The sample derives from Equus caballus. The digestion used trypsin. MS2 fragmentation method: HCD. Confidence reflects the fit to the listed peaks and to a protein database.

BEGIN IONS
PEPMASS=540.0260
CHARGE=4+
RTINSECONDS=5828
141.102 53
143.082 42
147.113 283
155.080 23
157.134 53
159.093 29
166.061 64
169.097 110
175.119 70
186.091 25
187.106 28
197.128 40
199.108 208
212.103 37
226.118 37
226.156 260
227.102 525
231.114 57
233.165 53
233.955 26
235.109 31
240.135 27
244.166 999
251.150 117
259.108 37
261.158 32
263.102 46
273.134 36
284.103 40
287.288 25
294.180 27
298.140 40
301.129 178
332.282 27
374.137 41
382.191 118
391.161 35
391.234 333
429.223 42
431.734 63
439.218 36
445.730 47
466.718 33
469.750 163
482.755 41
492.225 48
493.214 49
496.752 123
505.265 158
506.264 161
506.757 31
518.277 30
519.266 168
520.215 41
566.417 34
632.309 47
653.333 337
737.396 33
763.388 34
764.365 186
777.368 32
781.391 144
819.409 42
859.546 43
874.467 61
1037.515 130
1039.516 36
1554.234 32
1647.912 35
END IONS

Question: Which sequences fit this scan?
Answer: YHKYNLFAPEIQFDFPK, high, 99%

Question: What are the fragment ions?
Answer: {"244.17": "y2", "227.10": "int(PE)", "653.33": "y5", "391.23": "y3", "147.11": "y1", "226.16": "y2-H2O", "199.11": "int(PE-CO)", "764.37": "y6-NH3", "301.13": "b2", "519.27": "b8++", "506.26": "y4", "781.39": "y6", "1037.52": "b8", "382.19": "y6-H2O++", "169.10": "int(AP)", "233.17": "int(LF-CO)", "141.10": "int(AP-CO)", "632.31": "b10++", "263.10": "int(FD)", "429.22": "b3", "819.41": "b6", "298.14": "int(APE)", "439.22": "y7-NH3++", "273.13": "a2", "391.16": "int(QFD)", "763.39": "y6-H2O", "261.16": "int(LF)", "235.11": "int(FD-CO)"}

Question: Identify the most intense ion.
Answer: You are looking at y2 at m/z 244.166, which corresponds to the last 2 residues (PK), charge 1+.

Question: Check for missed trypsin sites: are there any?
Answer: Missed cleavages: 1; C-terminal to K3.